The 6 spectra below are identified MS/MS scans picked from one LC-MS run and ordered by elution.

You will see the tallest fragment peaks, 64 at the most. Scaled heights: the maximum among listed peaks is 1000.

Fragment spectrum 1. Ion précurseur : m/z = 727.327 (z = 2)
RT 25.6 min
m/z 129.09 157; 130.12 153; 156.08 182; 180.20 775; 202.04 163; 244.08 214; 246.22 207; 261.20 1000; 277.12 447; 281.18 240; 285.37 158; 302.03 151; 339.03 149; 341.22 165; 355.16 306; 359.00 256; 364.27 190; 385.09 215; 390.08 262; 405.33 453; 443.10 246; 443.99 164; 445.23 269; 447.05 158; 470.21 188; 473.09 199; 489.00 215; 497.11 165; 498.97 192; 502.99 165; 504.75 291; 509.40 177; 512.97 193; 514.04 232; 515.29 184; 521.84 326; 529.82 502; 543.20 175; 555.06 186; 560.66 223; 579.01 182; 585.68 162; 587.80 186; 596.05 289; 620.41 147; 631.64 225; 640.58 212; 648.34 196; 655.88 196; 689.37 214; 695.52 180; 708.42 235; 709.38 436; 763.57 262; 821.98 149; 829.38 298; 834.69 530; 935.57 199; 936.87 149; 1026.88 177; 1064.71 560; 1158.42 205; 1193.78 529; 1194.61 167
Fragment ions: 405.33 -> y4 | 648.34 -> y7 +GSV | 763.57 -> y8 +D | 834.69 -> y9 +A | 935.57 -> y10 +T | 1064.71 -> y11 +E | 1193.78 -> y12 +E | 620.41 -> b5 | 261.20 -> b2 or y2 | 1194.61 -> y12 isotope
Proposed peptide: LM(ox)EETADGSVGSNK
Confidence in the match: 0.99
Modifications: oxidation on M2
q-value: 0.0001

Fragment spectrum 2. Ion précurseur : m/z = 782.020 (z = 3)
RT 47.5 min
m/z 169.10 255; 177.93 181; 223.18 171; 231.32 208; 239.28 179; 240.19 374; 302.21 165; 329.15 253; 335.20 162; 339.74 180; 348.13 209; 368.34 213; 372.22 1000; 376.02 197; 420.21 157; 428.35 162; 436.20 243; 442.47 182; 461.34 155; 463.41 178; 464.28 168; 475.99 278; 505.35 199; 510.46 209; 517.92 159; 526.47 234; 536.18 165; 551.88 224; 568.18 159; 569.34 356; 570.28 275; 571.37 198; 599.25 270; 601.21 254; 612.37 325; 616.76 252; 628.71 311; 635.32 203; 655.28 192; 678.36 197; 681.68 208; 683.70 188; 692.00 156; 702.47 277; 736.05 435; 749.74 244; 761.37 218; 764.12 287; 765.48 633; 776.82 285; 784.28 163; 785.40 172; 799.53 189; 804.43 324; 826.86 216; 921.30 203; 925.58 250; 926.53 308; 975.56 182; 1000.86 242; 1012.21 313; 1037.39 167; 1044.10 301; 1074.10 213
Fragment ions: 505.35 -> y5 | 765.48 -> y7 +PY | 925.58 -> y8 +C(cam) | 463.41 -> y8(2+) | 681.68 -> y12(2+) | 785.40 -> y14(2+) +HA | 1044.10 -> y19(2+) | 240.19 -> b2-H2O | 329.15 -> b3 or y3-H2O
Proposed peptide: EQAEGLM(ox)HAAHEVC(cam)PYSAATR
Confidence in the match: 0.90
Modifications: oxidation on M7 and carbamidomethylation on C14
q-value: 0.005

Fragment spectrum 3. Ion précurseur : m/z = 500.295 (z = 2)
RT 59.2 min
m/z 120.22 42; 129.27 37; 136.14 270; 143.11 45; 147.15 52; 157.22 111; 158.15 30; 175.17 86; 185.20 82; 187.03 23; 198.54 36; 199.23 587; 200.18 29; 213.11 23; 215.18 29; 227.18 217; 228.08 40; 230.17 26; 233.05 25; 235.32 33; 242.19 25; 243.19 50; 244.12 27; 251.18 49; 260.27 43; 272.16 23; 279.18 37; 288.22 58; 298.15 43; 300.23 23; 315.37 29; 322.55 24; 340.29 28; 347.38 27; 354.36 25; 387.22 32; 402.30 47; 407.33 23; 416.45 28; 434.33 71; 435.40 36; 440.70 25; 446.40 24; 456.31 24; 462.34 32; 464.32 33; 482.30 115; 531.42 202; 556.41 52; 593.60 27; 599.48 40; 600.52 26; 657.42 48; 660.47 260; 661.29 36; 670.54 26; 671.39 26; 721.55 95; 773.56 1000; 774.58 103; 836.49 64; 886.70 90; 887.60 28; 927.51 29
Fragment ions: 175.17 -> y1 +R | 288.22 -> y2 +L | 402.30 -> y3 +N | 531.42 -> y4 +E | 660.47 -> y5 +E | 773.56 -> y6 +L | 886.70 -> y7 +I | 227.18 -> b2 +LI | 340.29 -> b3 +L | 157.22 -> y1-H2O | 199.23 -> a2 | 661.29 -> y5 isotope | 774.58 -> y6 isotope | 887.60 -> y7 isotope
Proposed peptide: LILEENLR
Confidence in the match: 0.99
Modifications: none
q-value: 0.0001

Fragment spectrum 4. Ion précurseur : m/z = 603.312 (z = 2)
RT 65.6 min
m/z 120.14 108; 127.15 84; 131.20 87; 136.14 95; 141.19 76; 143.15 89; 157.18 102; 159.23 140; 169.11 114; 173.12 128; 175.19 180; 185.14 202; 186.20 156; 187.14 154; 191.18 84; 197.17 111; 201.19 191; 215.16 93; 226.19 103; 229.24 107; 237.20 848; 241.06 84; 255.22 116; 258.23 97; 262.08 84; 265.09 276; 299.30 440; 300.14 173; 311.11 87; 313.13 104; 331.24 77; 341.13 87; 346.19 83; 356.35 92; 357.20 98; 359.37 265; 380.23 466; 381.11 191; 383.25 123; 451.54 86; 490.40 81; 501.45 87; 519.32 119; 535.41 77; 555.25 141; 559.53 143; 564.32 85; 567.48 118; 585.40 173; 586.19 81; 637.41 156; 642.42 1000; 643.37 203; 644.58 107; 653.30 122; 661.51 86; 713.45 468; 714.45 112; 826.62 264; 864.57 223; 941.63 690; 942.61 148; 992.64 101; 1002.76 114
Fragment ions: 175.19 -> y1 +R | 359.37 -> y3 +AL | 642.42 -> y6 +PAD | 713.45 -> y7 +A | 826.62 -> y8 +L | 941.63 -> y9 +D | 265.09 -> b2 +TY | 380.23 -> b3 +D | 564.32 -> b5 +LA | 661.51 -> b6 +P | 331.24 -> b6(2+) | 157.18 -> y1-H2O | 237.20 -> a2 | 136.14 -> imm. Y | 942.61 -> y9 isotope
Proposed peptide: TYDLAPADALR
Confidence in the match: 0.99
Modifications: none
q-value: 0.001

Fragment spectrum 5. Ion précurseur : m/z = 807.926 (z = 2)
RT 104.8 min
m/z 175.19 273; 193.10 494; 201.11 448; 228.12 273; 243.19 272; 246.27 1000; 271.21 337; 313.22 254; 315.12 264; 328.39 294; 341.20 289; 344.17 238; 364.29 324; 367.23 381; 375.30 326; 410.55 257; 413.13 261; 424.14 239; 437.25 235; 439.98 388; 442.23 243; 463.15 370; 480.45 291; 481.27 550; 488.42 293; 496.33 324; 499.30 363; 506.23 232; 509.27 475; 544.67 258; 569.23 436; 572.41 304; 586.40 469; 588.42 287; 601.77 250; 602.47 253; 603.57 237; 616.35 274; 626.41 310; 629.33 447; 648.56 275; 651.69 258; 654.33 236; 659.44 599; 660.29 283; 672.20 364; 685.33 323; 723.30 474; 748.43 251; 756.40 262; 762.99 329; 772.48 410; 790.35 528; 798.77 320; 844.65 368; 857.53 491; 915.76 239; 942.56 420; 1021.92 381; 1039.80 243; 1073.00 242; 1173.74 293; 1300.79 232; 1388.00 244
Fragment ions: 175.19 -> y1 +R | 375.30 -> y3 +LS | 488.42 -> y4 +L | 602.47 -> y5 +N | 659.44 -> y6 +G | 772.48 -> y7 +L | 1300.79 -> y12 | 1388.00 -> y13 +S | 228.12 -> b2 +LN | 315.12 -> b3 +S | 413.13 -> b4-NH3 | 798.77 -> p-H2O(2+) | 660.29 -> y6 isotope
Proposed peptide: LNSDLANDLGNLLSR
Confidence in the match: 0.90
Modifications: none
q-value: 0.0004

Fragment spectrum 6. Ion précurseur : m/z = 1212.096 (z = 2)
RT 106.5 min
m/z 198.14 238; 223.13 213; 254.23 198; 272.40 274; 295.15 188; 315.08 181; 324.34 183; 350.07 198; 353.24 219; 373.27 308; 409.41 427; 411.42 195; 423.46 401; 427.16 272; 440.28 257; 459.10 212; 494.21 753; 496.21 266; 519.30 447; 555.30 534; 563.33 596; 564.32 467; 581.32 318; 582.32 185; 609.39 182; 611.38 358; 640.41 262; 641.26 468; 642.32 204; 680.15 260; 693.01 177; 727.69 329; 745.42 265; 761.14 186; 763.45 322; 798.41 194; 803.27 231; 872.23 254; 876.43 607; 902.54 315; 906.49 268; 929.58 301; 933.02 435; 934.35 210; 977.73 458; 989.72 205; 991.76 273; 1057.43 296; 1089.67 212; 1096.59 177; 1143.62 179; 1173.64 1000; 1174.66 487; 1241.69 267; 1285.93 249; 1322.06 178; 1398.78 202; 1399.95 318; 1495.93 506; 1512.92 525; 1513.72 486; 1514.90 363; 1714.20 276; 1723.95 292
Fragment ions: 272.40 -> y2 +PR | 373.27 -> y3 +T | 929.58 -> y8 | 1173.64 -> y10 +PF | 1398.78 -> y12 +PQ | 1512.92 -> y13 +N | 798.41 -> b8 | 254.23 -> y2-H2O | 324.34 -> b3-NH3 | 494.21 -> b5-NH3 | 581.32 -> b6-NH3 | 198.14 -> a2 | 1174.66 -> y10 isotope | 1513.72 -> y13 isotope
Proposed peptide: QPDLGSLSINPQPFPTDQDTPR
Confidence in the match: 0.90
Modifications: none
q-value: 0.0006

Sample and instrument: Protease used: trypsin. The fragmentation method was HCD. Low-resolution MS/MS; allow 0.5 m/z on fragment masses.